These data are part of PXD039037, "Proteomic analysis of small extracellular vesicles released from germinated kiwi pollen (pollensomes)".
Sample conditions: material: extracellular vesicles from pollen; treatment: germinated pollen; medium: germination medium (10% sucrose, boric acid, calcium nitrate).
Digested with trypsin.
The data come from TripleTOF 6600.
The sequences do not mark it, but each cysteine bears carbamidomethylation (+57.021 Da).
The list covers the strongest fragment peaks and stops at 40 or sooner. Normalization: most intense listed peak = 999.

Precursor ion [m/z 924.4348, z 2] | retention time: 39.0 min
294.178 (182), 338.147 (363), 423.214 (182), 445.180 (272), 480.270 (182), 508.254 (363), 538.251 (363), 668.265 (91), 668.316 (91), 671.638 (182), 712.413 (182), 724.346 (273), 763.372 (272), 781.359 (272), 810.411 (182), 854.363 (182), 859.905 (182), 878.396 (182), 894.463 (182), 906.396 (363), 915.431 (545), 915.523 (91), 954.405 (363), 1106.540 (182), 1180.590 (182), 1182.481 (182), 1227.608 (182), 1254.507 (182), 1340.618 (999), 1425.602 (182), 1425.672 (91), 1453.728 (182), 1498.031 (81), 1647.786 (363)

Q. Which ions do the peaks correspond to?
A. 294.178 y2 | 538.251 y4 | 954.405 y7 | 1180.590 y9 | 1340.618 y10 | 1453.728 y11 | 1647.786 y13 | 859.905 y14++ | 338.147 b3 | 508.254 b5 | 781.359 b7 | 894.463 b8 | 1425.672 b12 | 1106.540 b10-H2O | 915.431 precursor-H2O++

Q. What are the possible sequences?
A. EAHGICILTEWDEFK
Match probability: 0.98

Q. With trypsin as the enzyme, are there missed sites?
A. Zero.